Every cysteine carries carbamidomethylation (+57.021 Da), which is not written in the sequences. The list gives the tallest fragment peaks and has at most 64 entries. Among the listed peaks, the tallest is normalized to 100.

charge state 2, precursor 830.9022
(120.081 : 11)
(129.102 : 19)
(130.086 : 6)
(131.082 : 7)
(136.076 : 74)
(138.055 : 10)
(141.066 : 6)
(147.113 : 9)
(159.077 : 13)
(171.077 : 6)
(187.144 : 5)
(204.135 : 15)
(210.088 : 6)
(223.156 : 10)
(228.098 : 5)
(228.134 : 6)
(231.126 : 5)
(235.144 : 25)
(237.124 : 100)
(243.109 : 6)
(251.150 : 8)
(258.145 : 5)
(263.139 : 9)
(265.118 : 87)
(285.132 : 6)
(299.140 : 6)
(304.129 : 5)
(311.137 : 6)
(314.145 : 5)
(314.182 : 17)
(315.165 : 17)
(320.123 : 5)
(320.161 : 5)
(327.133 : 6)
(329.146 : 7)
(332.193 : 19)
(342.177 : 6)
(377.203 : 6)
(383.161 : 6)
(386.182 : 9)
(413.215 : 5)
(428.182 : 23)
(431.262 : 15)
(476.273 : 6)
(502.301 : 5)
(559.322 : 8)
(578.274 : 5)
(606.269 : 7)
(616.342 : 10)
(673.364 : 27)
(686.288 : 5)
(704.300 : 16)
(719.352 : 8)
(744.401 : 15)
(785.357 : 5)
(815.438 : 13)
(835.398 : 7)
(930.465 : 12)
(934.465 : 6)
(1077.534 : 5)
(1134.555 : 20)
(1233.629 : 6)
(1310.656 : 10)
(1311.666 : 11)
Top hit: TYYVGFDAAGGGAVQGK (prob. 99%)
Modifications: none; Molecular formula: C75H109N19O24; Theoretical neutral mass: 1659.7893 Da; Precursor error: +0.3 ppm; Matched intensity: 72%; Bond coverage: 15 of 16; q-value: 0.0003; Source protein: Galactose/glucose-binding lipoprotein (mglB, Q73KK1); Neutral mass: 1659.790 Da; Order not shown by the fragments: T1-Y2
Identified fragments:
m/z 147.113: y1
m/z 204.135: y2
m/z 332.193: y3
m/z 431.262: y4
m/z 502.301: y5
m/z 559.322: y6
m/z 616.342: y7
m/z 673.364: y8
m/z 744.401: y9
m/z 815.438: y10
m/z 930.465: y11
m/z 1077.534: y12
m/z 1134.555: y13
m/z 1233.629: y14
m/z 265.118: b2
m/z 428.182: b3
m/z 129.102: y1-H2O
m/z 130.086: y1-NH3
m/z 314.182: y3-H2O
m/z 315.165: y3-NH3
m/z 237.124: a2
m/z 228.134: internal VQ
m/z 235.144: internal YV-CO
m/z 243.109: internal AGGG
m/z 263.139: internal YV
m/z 299.140: internal YY-CO
m/z 320.123: internal GFD
m/z 320.161: internal YVG
m/z 327.133: internal YY
m/z 120.081: Imm-F
m/z 136.076: Imm-Y

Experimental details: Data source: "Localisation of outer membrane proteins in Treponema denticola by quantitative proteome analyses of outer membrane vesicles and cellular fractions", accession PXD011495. The sample analysed here came from Treponema denticola ATCC 35405. Sample details: strain: ATCC 35405. Cleaved with trypsin. Instrument: Q Exactive (fragmentation by HCD).